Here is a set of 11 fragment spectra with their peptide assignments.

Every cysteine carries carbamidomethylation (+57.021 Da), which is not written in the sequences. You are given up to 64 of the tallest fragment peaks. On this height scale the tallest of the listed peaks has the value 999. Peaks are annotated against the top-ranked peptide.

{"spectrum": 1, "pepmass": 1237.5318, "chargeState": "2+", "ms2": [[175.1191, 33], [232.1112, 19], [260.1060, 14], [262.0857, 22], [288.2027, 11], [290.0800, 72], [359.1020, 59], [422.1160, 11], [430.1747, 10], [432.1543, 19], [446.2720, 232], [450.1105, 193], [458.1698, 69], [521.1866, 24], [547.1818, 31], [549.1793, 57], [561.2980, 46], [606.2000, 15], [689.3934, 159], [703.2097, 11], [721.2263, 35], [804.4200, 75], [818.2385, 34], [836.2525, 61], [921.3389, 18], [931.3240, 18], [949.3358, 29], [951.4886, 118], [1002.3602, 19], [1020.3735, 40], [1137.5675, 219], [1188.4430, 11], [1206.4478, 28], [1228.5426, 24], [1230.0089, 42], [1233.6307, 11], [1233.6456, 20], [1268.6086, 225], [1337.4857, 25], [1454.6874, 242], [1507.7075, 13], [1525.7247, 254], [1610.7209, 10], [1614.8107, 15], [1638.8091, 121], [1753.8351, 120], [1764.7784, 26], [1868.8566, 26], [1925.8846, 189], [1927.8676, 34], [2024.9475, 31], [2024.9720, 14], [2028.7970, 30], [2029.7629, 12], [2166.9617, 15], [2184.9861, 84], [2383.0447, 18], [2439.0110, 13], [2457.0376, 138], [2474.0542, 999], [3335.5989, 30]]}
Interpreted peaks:
2474.0542  prec
1525.7247  y12
1454.6874  y11
446.2720  y4
1268.6086  y10
1137.5675  y9
450.1105  b3
1925.8846  y16
689.3934  y6
1638.8091  y13
1753.8351  y14
951.4886  y8
2184.9861  y18
804.4200  y7
290.0800  b2
836.2525  b7
549.1793  b4
561.2980  y5
1020.3735  b9
721.2263  b6
818.2385  b7-H2O
175.1191  y1
2024.9475  y17
2028.7970  b16
949.3358  b8
1206.4478  b10
1868.8566  y15
1337.4857  b11
521.1866  a4
262.0857  a2
232.1112  internal CV-CO
432.1543  internal CVGD
1002.3602  b9-H2O
931.3240  b8-H2O
921.3389  a8
606.2000  b5
2166.9617  y18-H2O
260.1060  internal CV
1507.7075  y12-H2O
703.2097  b6-H2O
422.1160  a3
1188.4430  b10-H2O
288.2027  y2
Ranking:
#1 CECVGDDIAWMWFDKDGTLR - very high, 99%
Molecular formula: C107H156N28O34S3
Species: Nematostella vectensis
Neutral mass: 2473.049 Da
Residues the ladder does not order: C1-E2, G17-T18

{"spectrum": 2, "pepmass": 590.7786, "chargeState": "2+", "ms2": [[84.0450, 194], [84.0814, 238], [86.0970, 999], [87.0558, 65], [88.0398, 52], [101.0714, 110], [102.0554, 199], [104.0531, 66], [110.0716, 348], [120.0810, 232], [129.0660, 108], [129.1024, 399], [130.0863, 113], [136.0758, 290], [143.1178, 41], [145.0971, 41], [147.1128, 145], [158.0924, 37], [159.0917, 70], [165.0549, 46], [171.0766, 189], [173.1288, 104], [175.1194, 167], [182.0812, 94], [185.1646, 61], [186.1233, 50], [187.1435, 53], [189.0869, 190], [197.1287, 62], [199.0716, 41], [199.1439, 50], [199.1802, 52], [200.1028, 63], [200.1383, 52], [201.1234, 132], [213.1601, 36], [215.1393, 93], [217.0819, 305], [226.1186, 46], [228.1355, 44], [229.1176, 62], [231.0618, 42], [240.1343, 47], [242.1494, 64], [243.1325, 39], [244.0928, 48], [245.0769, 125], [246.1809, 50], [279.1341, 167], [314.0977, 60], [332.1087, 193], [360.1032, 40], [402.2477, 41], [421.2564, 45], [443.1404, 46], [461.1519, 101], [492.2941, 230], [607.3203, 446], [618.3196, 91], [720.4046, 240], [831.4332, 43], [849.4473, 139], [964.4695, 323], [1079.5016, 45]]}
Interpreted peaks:
86.0970  Imm-L/I
607.3203  y5
964.4695  y8
217.0819  b2
720.4046  y6
120.0810  Imm-F
492.2941  y4
102.0554  Imm-E
84.0450  Imm-E-H2O
332.1087  b3
189.0869  a2
175.1194  y1
849.4473  y7
201.1234  internal ID-CO
245.0769  internal DE
461.1519  b4
215.1393  internal EI-CO
229.1176  internal ID
314.0977  b3-H2O
88.0398  Imm-D
443.1404  b4-H2O
1079.5016  y9
421.2564  y3
831.4332  y7-H2O
231.0618  internal DD
199.0716  b2-H2O
360.1032  internal DDE
243.1325  internal EI
158.0924  y1-NH3
Ranking:
#1 TDDEIDAFVR - very high, 99%
Molecular formula: C50H77N13O20
Species: Nematostella vectensis
Neutral mass: 1179.543 Da
Residues the ladder does not order: F8-V9

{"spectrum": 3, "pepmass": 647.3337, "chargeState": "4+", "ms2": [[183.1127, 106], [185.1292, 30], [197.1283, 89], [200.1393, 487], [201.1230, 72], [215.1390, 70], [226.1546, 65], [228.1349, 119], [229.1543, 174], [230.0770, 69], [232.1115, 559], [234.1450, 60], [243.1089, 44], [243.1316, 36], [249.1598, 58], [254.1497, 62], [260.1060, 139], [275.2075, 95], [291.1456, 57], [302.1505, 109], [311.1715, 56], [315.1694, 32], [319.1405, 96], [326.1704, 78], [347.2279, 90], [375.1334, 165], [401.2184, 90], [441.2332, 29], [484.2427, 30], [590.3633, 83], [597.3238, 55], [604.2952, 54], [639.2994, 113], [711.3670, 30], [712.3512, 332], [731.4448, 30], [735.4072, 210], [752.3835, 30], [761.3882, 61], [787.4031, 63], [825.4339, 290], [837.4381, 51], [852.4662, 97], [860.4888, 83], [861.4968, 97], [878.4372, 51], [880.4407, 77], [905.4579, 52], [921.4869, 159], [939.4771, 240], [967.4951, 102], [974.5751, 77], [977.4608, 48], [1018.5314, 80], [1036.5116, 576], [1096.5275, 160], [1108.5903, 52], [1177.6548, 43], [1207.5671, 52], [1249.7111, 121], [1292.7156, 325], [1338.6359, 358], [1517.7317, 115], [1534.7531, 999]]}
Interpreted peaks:
1534.7531  y13
200.1393  a2
1338.6359  y11
712.3512  internal PKEELD
939.4771  b8
1096.5275  y9
228.1349  b2
1517.7317  y13-NH3
967.4951  y8
852.4662  y7
275.2075  y2
590.3633  y5
326.1704  internal DLP
311.1715  internal PVN
597.3238  internal PKEEL
604.2952  y10-NH3^2+
1207.5671  y10-NH3
484.2427  y8^2+
711.3670  b6
Ranking:
#1 NLPKEELDLPVNQEDFDMALKK - high, 90%
Molecular formula: C114H184N28O38S
Species: Nematostella vectensis
Neutral mass: 2585.306 Da
Residues the ladder does not order: N1-L2, P3-E6, L7-D8, P10-V11, N12-Q13, F16-D17, M18-L20

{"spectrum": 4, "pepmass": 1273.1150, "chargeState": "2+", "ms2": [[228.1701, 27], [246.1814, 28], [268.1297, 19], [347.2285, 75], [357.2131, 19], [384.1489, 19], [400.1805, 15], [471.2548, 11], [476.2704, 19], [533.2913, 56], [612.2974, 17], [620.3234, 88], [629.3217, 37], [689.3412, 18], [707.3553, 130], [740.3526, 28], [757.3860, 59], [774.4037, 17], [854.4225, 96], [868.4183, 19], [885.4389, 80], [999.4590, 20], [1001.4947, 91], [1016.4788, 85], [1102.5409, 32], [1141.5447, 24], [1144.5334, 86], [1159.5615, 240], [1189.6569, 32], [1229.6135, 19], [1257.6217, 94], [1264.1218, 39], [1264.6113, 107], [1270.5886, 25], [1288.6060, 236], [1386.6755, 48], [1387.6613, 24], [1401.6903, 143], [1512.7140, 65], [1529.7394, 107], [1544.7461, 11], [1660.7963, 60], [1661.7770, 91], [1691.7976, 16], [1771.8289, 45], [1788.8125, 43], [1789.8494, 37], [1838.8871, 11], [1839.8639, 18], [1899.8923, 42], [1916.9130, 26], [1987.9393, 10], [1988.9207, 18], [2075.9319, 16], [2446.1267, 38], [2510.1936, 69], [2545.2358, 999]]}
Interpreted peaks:
1159.5615  y11
1288.6060  y12
1401.6903  y13
707.3553  y7
1264.6113  prec-NH3^2+
1529.7394  y14
854.4225  y8
1257.6217  b11
1001.4947  y9
620.3234  y6
1144.5334  b10
1016.4788  b9
885.4389  b8
347.2285  y3
1512.7140  y14-NH3
1660.7963  y15
757.3860  b7
533.2913  y5
1386.6755  b12
1771.8289  y16-NH3
1899.8923  y17-NH3
1264.1218  prec-H2O^2+
2446.1267  y22
629.3217  b6
1102.5409  y10
246.1814  y2
740.3526  b7-NH3
228.1701  b2
1916.9130  y17
1270.5886  y12-H2O
1141.5447  y11-H2O
999.4590  b9-NH3
357.2131  b3
868.4183  b8-NH3
476.2704  y4
689.3412  y7-H2O
612.2974  b6-NH3
1691.7976  b15
1544.7461  b14
1838.8871  b16
471.2548  b4
1987.9393  y18
Ranking:
#1 VKENSAQQMQIEGTFFSSGETVK - very high, 99%
Molecular formula: C109H173N29O39S
Species: Nematostella vectensis
Neutral mass: 2544.215 Da
Residues the ladder does not order: V22-K23

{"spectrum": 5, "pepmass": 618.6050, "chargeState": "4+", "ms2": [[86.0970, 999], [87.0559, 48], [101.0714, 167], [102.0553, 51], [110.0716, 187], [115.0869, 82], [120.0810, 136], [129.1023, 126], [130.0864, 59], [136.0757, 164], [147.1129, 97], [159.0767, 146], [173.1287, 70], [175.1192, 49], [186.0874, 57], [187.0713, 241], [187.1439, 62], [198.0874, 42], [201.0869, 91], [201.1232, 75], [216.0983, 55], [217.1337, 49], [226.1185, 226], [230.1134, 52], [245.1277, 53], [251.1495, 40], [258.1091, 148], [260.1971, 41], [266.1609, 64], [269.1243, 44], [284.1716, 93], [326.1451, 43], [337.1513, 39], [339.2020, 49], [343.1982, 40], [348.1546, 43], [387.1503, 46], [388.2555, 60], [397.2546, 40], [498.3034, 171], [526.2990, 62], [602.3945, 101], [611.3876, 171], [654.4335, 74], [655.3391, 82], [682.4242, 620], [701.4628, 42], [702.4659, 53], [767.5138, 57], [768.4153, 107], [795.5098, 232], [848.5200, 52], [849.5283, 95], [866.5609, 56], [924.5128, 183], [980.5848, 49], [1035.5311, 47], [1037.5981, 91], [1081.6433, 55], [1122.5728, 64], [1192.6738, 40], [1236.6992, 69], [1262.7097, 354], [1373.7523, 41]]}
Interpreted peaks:
86.0970  Imm-L/I
682.4242  b6
1262.7097  y11
795.5098  b7
226.1185  internal QP
110.0716  Imm-H
924.5128  y8
498.3034  b4
611.3876  b5
101.0714  Imm-Q
129.1023  y1-H2O
147.1129  y1
849.5283  b8-NH3
284.1716  y2
1037.5981  y9
655.3391  y5
654.4335  a6
266.1609  y2-H2O
526.2990  y4
130.0864  y1-NH3
186.0874  internal AN
767.5138  a7
216.0983  internal NT
1081.6433  b10
230.1134  internal TQ
102.0553  Imm-E
339.2020  internal PQI
980.5848  b9
87.0559  Imm-N
198.0874  internal NT-H2O
1373.7523  y12-NH3
397.2546  y3
251.1495  internal LH
1192.6738  b11-NH3
Ranking:
#1 IRLDLAIANTQPQIGVLEELHK - very high, 99%
Molecular formula: C110H187N31O33
Species: Nematostella vectensis
Neutral mass: 2470.391 Da
Residues the ladder does not order: I1-D4, A8-N9, P12-Q13, G15-L17

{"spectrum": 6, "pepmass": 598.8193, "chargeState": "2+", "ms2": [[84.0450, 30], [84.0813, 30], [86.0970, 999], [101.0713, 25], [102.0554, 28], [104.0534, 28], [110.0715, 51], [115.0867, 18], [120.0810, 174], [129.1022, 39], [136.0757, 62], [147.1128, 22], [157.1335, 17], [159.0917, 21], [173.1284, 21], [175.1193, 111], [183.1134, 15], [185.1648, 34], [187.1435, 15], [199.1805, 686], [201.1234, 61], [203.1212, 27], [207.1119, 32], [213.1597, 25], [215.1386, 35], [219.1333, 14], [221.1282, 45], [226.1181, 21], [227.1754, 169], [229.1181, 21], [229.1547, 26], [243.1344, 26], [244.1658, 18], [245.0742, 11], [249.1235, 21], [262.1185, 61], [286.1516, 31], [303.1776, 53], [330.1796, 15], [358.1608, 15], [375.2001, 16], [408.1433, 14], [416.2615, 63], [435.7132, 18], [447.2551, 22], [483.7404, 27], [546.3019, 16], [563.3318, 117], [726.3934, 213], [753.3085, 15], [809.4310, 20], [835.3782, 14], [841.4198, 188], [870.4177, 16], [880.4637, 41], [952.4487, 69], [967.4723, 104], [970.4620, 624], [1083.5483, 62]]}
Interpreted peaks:
86.0970  Imm-L/I
199.1805  a2
970.4620  y7
726.3934  y5
841.4198  y6
120.0810  Imm-F
227.1754  b2
563.3318  y4
175.1193  y1
952.4487  y7-H2O
416.2615  y3
136.0757  Imm-Y
1083.5483  y8
303.1776  y2
215.1386  internal IE-CO
286.1516  y2-NH3
84.0450  Imm-E-H2O
102.0554  Imm-E
243.1344  internal IE
101.0713  Imm-Q
546.3019  y4-NH3
358.1608  internal IED
408.1433  internal EDY
Ranking:
#1 LIEDYFIQR - very high, 99%
Molecular formula: C56H85N13O16
Species: Nematostella vectensis
Neutral mass: 1195.624 Da
Residues the ladder does not order: none

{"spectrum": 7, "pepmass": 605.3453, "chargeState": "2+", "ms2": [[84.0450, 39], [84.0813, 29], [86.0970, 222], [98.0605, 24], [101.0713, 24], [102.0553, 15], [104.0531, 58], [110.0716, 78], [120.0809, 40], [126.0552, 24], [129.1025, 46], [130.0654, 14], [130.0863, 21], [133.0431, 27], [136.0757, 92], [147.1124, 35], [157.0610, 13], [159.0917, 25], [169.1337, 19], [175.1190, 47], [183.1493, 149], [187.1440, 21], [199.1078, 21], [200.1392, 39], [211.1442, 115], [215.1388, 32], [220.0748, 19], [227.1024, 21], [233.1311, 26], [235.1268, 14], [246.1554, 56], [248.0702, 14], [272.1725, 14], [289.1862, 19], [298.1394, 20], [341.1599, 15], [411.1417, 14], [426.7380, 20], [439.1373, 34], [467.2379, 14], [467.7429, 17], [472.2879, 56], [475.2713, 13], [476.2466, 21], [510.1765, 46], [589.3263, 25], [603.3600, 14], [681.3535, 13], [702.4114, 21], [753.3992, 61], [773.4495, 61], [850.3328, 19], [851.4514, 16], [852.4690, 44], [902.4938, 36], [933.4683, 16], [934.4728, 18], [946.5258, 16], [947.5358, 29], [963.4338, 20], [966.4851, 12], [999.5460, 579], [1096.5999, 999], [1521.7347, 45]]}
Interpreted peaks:
1096.5999  y10
999.5460  y9
86.0970  Imm-L/I
183.1493  a2
211.1442  b2
773.4495  y7
246.1554  y2
175.1190  y1
84.0450  Imm-E-H2O
902.4938  y8
215.1388  internal IT
589.3263  y5
702.4114  y6
199.1078  internal PE-CO
227.1024  internal PE
187.1440  internal IT-CO
476.2466  y4
298.1394  internal PEA
946.5258  b9-H2O
102.0553  Imm-E
Ranking:
#1 IPPEALITEAR - very high, 99%
Molecular formula: C54H92N14O17
Species: Nematostella vectensis
Neutral mass: 1208.676 Da
Residues the ladder does not order: T8-E9

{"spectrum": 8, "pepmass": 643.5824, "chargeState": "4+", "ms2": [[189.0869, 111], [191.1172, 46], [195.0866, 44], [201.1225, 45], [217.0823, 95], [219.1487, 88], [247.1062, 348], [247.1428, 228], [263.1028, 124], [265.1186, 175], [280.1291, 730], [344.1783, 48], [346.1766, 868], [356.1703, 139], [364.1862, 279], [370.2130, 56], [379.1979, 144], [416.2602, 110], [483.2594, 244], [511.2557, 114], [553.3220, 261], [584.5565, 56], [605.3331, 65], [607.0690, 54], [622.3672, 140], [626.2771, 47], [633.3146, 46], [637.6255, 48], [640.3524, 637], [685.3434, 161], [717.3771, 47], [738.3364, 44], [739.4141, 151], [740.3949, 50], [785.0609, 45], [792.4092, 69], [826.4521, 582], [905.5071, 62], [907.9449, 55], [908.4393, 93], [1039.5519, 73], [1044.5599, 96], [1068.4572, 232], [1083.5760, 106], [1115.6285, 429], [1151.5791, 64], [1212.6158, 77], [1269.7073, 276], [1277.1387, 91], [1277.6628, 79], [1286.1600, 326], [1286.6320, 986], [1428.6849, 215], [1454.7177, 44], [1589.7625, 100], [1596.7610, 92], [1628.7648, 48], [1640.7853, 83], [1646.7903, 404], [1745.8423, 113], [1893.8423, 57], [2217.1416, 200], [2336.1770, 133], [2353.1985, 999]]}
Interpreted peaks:
2353.1985  y21
346.1766  internal TML
640.3524  y5
826.4521  y7
1646.7903  b15
1286.1600  prec^2+
553.3220  y4
483.2594  y9-NH3^2+
247.1428  y6^3+
685.3434  b12^2+
739.4141  y6
356.1703  b3
2336.1770  y21-NH3
1745.8423  b16
416.2602  y3
1589.7625  b14
908.4393  b17-NH3^2+
1212.6158  y22^2+
1039.5519  y10
605.3331  b11^2+
370.2130  y6^2+
907.9449  b17-H2O^2+
1628.7648  b15-H2O
191.1172  a2
785.0609  y21^3+
Ranking:
#1 FAHGTMLRPVVCYGGVSVSHQLR - very high, 99%
Molecular formula: C113H179N35O30S2
Neutral mass: 2570.300 Da
Residues the ladder does not order: G4-V11, Q21-R23

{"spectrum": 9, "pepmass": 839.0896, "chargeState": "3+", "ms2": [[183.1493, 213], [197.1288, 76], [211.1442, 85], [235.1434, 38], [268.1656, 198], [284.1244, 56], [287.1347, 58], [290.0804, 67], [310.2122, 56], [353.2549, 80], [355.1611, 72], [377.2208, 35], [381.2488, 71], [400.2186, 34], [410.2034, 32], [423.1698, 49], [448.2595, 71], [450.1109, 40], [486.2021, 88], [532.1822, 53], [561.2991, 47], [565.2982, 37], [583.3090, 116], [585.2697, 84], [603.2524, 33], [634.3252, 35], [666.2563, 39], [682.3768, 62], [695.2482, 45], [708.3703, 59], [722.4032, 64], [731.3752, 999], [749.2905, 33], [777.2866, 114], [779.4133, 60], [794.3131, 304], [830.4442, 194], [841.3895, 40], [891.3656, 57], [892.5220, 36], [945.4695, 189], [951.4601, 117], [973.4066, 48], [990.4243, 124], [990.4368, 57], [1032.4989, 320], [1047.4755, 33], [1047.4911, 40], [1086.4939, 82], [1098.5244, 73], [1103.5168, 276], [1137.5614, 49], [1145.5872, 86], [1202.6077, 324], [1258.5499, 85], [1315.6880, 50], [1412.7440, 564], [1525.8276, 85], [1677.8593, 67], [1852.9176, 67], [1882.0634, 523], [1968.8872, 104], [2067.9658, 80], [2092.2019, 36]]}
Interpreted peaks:
731.3752  y7
1412.7440  y14
1202.6077  y12
1032.4989  y10
794.3131  b6
1103.5168  b9
183.1493  internal LP-CO
268.1656  internal PIG
830.4442  y8
945.4695  y9
583.3090  internal PIGLSD
777.2866  b6-NH3
486.2021  internal PGEAM
1145.5872  y11
1525.8276  y15
211.1442  internal LP
585.2697  internal PGEAMV
1086.4939  b9-NH3
197.1288  internal PV
355.1611  internal PGEA
448.2595  y4
381.2488  internal LPIG
290.0804  internal CE
891.3656  b7
990.4368  b8
310.2122  internal PVL
284.1244  internal PGE
532.1822  internal CENQ
1315.6880  y13
423.1698  b3
973.4066  b8-NH3
666.2563  b5
235.1434  a2
377.2208  y3
634.3252  y6
Ranking:
#1 VYCENQPVLPIGLSDVPGEAMVK - very high, 99%
Molecular formula: C111H179N27O35S2
Neutral mass: 2514.247 Da
Residues the ladder does not order: V1-C3, E4-N5, G18-E19, M21-K23

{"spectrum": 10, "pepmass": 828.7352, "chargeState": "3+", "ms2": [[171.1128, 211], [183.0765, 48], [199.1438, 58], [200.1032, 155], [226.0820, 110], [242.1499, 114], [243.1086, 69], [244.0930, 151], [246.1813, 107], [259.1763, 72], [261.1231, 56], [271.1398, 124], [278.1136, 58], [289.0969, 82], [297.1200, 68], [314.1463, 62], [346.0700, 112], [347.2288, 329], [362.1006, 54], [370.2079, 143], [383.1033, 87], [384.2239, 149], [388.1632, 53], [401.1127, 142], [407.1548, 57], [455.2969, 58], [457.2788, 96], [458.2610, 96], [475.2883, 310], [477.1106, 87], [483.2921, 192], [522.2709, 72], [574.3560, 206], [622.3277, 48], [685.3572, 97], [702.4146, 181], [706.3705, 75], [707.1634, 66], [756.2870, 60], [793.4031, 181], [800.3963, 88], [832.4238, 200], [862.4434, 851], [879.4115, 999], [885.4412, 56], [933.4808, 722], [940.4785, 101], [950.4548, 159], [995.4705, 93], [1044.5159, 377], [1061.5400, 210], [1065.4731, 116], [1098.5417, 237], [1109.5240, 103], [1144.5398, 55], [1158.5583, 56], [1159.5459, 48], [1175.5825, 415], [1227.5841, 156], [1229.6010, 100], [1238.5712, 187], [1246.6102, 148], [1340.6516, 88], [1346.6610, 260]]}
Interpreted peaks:
862.4434  y7
933.4808  y8
1175.5825  y10
1044.5159  y9-NH3
347.2288  y3
475.2883  y4
171.1128  b2
1061.5400  y9
574.3560  y5
832.4238  b8
483.2921  b5
1238.5712  b11
702.4146  y6
200.1032  internal AQ
244.0930  internal NE
384.2239  internal AAQL
1246.6102  y11
370.2079  b4
271.1398  internal AAQ
242.1499  b3
226.0820  internal NE-H2O
246.1813  y2
1109.5240  b10
1229.6010  y11-NH3
685.3572  b7
457.2788  y4-H2O
458.2610  y4-NH3
289.0969  internal CQ
522.2709  y9-H2O^2+
243.1086  internal NQ
314.1463  internal ANQ
278.1136  internal YN
455.2969  a5
407.1548  internal YNE
1158.5583  y10-NH3
388.1632  internal CQV
Ranking:
#1 VAAQLSDFYNEANQACQVQTVK - very high, 99%
Molecular formula: C106H166N30O37S
Species: Nematostella vectensis
Neutral mass: 2483.184 Da
Residues the ladder does not order: V1-A2, S6-D7, Y9-N10, V21-K22

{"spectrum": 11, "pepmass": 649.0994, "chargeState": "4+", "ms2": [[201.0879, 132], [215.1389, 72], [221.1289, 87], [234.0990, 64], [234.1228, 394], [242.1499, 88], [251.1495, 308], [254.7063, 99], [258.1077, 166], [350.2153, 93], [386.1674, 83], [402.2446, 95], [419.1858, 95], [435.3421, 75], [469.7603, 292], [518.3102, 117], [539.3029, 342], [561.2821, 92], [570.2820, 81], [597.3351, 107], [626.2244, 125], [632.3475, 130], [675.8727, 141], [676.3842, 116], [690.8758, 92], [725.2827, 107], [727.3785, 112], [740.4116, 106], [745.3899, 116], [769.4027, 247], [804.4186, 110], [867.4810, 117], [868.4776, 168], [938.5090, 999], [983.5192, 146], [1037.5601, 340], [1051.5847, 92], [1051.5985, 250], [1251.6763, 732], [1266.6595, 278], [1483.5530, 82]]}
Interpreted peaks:
938.5090  y8
1251.6763  y11
539.3029  y4
251.1495  internal HL
469.7603  y8^2+
1051.5985  y9
258.1077  internal QE
675.8727  y12^2+
201.0879  internal AE
867.4810  y7
745.3899  b7
727.3785  b7-H2O
804.4186  y14^2+
402.2446  y3
350.2153  internal VHL
242.1499  internal IQ
386.1674  internal QEQ
Ranking:
#1 TCSVLLAIQEQVAEIAQTVHLNR - high, 90%
Molecular formula: C111H189N33O36S
Species: Nematostella vectensis
Neutral mass: 2592.368 Da
Residues the ladder does not order: T1-A7, I8-Q9, E10-Q11, A13-E14, Q17-V19, L21-R23

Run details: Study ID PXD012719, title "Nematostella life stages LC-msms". Material from Nematostella vectensis was analysed. The study compares proteomes, especially toxin abundances, across life stages of the sea anemone Nematostella vectensis. Unfertilized eggs (4 replicates) were re-run separately from other stages to avoid carry-over of abundant adult toxins, and one adult female sample was re-run for comparability with the earlier dataset. The protease used was trypsin. Instrument for these spectra: Q Exactive. Fragment m/z values are singly charged equivalents where a charge could be assigned, and as recorded otherwise.